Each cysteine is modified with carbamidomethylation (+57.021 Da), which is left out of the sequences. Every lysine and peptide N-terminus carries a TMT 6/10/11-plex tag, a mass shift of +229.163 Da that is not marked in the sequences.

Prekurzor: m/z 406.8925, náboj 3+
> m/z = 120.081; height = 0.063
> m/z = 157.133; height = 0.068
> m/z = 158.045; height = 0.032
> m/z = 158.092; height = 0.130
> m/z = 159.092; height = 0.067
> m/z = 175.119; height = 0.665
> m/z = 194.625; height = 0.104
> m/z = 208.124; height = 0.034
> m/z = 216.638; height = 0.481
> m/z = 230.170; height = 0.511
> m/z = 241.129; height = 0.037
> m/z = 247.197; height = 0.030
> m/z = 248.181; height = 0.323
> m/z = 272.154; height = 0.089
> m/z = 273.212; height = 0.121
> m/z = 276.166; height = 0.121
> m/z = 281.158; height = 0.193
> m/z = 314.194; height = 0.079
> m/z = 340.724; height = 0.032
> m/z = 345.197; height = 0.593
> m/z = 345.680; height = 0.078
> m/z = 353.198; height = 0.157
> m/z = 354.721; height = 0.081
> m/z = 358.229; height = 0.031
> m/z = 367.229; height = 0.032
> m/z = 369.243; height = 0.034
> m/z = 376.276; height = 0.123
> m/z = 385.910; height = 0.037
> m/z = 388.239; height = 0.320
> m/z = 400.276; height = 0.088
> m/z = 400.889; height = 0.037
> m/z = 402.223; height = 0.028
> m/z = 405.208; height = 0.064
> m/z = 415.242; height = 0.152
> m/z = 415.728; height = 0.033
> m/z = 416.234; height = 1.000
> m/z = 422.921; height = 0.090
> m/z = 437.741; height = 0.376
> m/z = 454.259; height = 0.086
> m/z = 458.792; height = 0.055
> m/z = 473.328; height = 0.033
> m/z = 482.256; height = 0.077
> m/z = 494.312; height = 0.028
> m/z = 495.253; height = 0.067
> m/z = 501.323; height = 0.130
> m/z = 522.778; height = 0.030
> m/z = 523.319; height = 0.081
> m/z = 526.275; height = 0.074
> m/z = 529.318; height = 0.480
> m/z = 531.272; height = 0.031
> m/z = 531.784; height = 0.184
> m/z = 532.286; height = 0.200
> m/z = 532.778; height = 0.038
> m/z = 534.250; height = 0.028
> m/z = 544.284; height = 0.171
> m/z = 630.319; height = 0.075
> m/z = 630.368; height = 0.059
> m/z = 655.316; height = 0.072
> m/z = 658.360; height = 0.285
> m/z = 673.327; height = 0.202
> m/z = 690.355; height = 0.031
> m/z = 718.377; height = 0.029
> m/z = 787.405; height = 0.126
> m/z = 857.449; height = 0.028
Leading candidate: DALEETRR
Confidence in the match: high, 99%
Monoisotopic mass: 1217.6567 Da
Error: -0.8 ppm
Organism: Homo sapiens
Stretches of unproven order: T6-R7
Labelled peaks:
y1-NH3+: 158.092
y1+: 175.119
y3-NH3++: 208.124
y3++: 216.638
tag ion: 230.170
y4-H2O++: 272.154
y4++: 281.158
y2-NH3+: 314.194
b1+: 345.197
y5++: 345.680
a2+: 388.239
precursor-H2O+++: 400.889
y6++: 402.223
y3-NH3+: 415.242
b2+: 416.234
y7++: 437.741
a3+: 501.323
b7++: 522.778
b3+: 529.318
y4-NH3+: 544.284
a4+: 630.368
b4+: 658.360
y5-NH3+: 673.327
y5+: 690.355
b5+: 787.405
y7-NH3+: 857.449

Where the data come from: The sample is from Homo sapiens. The sample: material: lung tissue; clinical group: never-smoker lung adenocarcinoma without EGFR or ALK alteration; extract: tryptic peptides, high-pH reversed-phase fraction, global proteome; fraction: 9. Digestion protease: trypsin. Acquisition details: instrument Q Exactive, fragmentation HCD.